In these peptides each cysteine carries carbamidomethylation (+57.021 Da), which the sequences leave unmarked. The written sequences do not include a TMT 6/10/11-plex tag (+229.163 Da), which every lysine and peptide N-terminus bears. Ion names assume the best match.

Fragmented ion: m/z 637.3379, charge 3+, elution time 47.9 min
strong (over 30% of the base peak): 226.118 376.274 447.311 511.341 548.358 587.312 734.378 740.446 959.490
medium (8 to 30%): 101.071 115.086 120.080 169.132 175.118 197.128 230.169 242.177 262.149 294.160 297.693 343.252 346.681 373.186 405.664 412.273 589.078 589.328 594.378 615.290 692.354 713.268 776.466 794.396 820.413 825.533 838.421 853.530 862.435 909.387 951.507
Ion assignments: y1 = 175.118, y2 = 262.149, y5 = 587.312, y5^2+ = 294.160, y6 = 734.378, y7 = 862.435, y8 = 959.490, b1 = 343.252, b5 = 838.421, b6 = 951.507, b2-H3PO4 = 412.273, b3-H3PO4 = 511.341, b4-H2O = 692.354, b5-H3PO4 = 740.446, b5-H2O = 820.413, b6-H3PO4 = 853.530, internal PV-CO = 169.132, internal PV = 197.128, internal PQ = 226.118, internal PQF = 373.186, immonium Q = 101.071, immonium F = 120.080, cleaved tag = 230.169
Candidate peptides:
- IS(+79.97)VTQIPQFPVESR 99%
Modified residues: phosphorylation on S2
Theoretical neutral mass: 1908.9913 Da
Species: Danio rerio
Measured neutral mass: 1908.992 Da
Order not shown by the fragments: S2-Q5, P10-E12

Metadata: Sample: Danio rerio. Liver lysis in 8 M urea, trypsin digestion, TMT labelling and pooling, high-pH reverse-phase fractionation into 6 fractions, IMAC phosphopeptide enrichment; nanoLC (EASY-nLC 1000) Q Exactive Plus DDA, HCD. Experimental condition: material: liver; extract: IMAC phosphopeptide enrichment; tmt mix: wild type and elovl6 knockout livers. Digestion was done with trypsin. Setup: Q Exactive Plus, HCD.